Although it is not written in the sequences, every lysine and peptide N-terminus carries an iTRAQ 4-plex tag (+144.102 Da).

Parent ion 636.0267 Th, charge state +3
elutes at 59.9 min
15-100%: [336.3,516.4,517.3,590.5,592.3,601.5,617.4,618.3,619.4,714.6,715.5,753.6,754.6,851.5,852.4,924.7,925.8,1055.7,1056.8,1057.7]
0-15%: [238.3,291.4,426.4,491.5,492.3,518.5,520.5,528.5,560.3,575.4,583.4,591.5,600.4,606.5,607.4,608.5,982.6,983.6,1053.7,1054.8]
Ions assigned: 291.4 -> y1 +K, 516.4 -> y3 +PQ, 754.6 -> y5 +AS[Phospho], 851.5 -> y6 +P, 426.4 -> y6^2, 982.6 -> y7 +M, 601.5 -> b3 +SKP, 714.6 -> b4 +I, 924.7 -> b6 +PI, 1055.7 -> b7 +M, 528.5 -> b7^2, 753.6 -> y6-H3PO4, 583.4 -> b3-H2O, 517.3 -> y3 M+1, 715.5 -> b4 M+1, 852.4 -> y6 M+1, 983.6 -> y7 M+1, 1056.8 -> b7 M+1
Candidates, best first:
* SKPIPIMPAS[Phospho]PQK	95%
Mods: phosphorylation on S10; Chemical formula: C75[13C]9H145N19[15N]3O23PS; Theoretical neutral mass: 1905.0524 Da; Error: +3.1 ppm; Bond coverage: 7 of 12; Protein: Dynamin-1-like protein (DNM1L, O00429); Species: Homo sapiens; Stretches of unproven order: S1-P3, P5-I6, A9-S10, P11-Q12

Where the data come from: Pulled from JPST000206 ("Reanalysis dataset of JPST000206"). Species: Homo sapiens. The sample: strain: HCT116; material: cells; extract: IMAC phosphopeptide enrichment; itraq mix: metastatic clone (116, 117) and non-metastatic parent clone (114, 115). The protein sample was treated with trypsin for digestion. The spectra were recorded on LTQ Orbitrap Velos. Expect fragment mass errors of up to 0.5 m/z.